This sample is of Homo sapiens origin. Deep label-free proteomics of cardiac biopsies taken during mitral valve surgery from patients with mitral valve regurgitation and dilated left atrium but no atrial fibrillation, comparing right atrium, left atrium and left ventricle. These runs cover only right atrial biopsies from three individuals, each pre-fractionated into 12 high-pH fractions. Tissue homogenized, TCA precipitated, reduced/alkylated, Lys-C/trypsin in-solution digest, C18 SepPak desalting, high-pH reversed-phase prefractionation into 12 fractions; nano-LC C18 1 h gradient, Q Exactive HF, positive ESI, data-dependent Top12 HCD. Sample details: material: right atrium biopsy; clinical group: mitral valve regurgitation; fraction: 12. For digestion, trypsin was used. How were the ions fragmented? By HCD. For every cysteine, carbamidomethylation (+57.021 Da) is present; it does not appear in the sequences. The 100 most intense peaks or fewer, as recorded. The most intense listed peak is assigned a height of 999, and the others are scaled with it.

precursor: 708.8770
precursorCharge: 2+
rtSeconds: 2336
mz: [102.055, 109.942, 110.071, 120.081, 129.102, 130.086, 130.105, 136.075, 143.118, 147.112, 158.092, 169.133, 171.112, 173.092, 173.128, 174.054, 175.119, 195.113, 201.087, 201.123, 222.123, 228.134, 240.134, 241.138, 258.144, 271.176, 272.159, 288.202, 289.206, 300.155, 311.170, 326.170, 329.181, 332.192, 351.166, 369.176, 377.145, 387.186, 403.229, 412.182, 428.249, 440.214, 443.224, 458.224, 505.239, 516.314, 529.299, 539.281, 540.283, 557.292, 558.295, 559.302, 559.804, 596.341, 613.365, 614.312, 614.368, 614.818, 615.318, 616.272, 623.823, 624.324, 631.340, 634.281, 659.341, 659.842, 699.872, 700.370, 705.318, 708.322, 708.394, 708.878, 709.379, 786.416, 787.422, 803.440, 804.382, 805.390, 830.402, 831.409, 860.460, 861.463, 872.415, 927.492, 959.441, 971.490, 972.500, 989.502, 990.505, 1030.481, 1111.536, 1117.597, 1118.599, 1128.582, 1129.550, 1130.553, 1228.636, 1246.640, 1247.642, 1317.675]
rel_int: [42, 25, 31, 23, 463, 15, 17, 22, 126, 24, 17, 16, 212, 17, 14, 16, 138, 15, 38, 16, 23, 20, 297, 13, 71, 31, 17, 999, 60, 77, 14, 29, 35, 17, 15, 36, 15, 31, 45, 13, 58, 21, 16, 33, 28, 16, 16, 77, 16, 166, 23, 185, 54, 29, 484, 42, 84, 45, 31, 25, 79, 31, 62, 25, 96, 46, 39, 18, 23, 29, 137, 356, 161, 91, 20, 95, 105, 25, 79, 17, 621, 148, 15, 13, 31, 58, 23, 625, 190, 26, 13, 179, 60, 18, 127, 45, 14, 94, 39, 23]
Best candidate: VAEKEGW[+3.9949]PLDIR - fairly high
Formula: C63H101N17O20
Calculated mass: 1415.7409 Da
Share of listed intensity explained: 84%
Bonds covered: 11 of 11
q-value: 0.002
Observed mass: 1415.739 Da
Order not shown by the fragments: none
Peak identities: [(102.055, "imm E"), (143.118, "a(2)"), (158.092, "y(1)-17"), (171.112, "b(2)"), (173.092, "internal AE-28"), (175.119, "y(1)"), (201.087, "internal AE"), (240.134, "internal EK-18"), (241.138, "internal EK-18 iso1"), (258.144, "internal EK"), (271.176, "y(2)-17"), (272.159, "a(3)"), (288.202, "y(2)"), (289.206, "y(2) iso1"), (300.155, "b(3)"), (311.170, "internal AEK-18"), (326.170, "internal PLD"), (329.181, "internal AEK"), (369.176, "internal EKE-18"), (377.145, "internal EGW[+3.9949]"), (387.186, "internal EKE"), (403.229, "y(3)"), (428.249, "b(4)"), (458.224, "internal AEKE"), (505.239, "internal KEGW[+3.9949]"), (516.314, "y(4)"), (529.299, "a(5)"), (539.281, "b(5)-18"), (540.283, "b(5)-18 iso1"), (557.292, "b(5)"), (558.295, "b(5) iso1"), (559.302, "y(9)^2"), (559.804, "y(9)^2 iso1"), (596.341, "y(5)-17"), (613.365, "y(5)"), (614.312, "b(6)"), (614.368, "y(5) iso1"), (614.818, "y(10)-18^2"), (615.318, "y(10)-18^2 iso1"), (623.823, "y(10)^2"), (624.324, "y(10)^2 iso1"), (659.341, "y(11)^2"), (659.842, "y(11)^2 iso1"), (699.872, "precursor-18^2"), (700.370, "precursor-18^2 iso1"), (708.878, "precursor^2"), (709.379, "precursor^2 iso1"), (786.416, "y(6)-17"), (787.422, "y(6)-17 iso1"), (803.440, "y(6)"), (804.382, "b(7)"), (805.390, "b(7) iso1"), (860.460, "y(7)"), (861.463, "y(7) iso1"), (971.490, "y(8)-18"), (972.500, "y(8)-18 iso1"), (989.502, "y(8)"), (990.505, "y(8) iso1"), (1111.536, "b(10)-18"), (1117.597, "y(9)"), (1118.599, "y(9) iso1"), (1129.550, "b(10)"), (1130.553, "b(10) iso1"), (1228.636, "y(10)-18"), (1246.640, "y(10)"), (1247.642, "y(10) iso1"), (1317.675, "y(11)")]